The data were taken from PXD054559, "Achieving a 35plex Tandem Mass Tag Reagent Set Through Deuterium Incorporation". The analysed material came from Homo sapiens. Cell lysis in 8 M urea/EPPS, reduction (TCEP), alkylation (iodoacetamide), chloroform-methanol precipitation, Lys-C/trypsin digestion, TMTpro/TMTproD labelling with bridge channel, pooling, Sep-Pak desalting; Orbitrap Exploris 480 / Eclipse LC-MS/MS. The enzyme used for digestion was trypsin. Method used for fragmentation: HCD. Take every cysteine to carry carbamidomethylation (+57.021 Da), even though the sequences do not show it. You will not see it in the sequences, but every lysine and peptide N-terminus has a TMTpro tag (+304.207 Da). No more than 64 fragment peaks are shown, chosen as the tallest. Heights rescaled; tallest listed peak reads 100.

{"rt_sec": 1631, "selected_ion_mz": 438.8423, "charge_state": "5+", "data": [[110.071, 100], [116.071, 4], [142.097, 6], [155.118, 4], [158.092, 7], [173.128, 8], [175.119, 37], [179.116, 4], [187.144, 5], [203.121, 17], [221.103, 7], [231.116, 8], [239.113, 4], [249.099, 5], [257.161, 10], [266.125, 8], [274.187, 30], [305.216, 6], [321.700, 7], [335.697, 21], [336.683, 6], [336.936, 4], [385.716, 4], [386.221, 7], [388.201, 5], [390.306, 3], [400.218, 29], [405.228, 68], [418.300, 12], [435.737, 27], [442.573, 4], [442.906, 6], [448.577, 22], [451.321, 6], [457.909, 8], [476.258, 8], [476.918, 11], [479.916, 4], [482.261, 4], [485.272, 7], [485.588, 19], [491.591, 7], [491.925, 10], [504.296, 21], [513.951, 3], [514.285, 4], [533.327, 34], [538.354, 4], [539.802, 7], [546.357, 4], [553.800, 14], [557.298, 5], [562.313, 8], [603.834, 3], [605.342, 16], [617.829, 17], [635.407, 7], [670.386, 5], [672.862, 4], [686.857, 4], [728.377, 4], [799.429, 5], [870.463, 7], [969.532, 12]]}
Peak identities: 110.071 H immonium, 158.092 y1-NH3, 175.119 y1, 203.121 y3++, 221.103 internal HT-H2O, 231.116 internal VM, 239.113 internal HT, 257.161 y2-NH3, 266.125 internal HQ, 274.187 y2, 305.216 intact tag, 335.697 b3++, 388.201 y3-NH3, 390.306 a1, 400.218 b4++, 405.228 y3, 418.300 b1, 435.737 b5++, 457.909 b9+++, 485.272 b6++, 491.591 b10+++, 491.925 b10+++ isotope, 504.296 y4, 533.327 b2, 553.800 b7++, 605.342 y5, 617.829 b8++, 670.386 b3, 728.377 b10-NH3++, 799.429 b4, 870.463 b5, 969.532 b6
Peptide candidates:
* LDHEAVHQHTLTVMVR, probability 99%
PTMs: only the fixed ones
Formula: C89[13C]7H157N27[15N]2O27S
Error: +2.3 ppm
Share of listed intensity explained: 74%
Source protein: Protocadherin Fat 1 (FAT1, Q14517)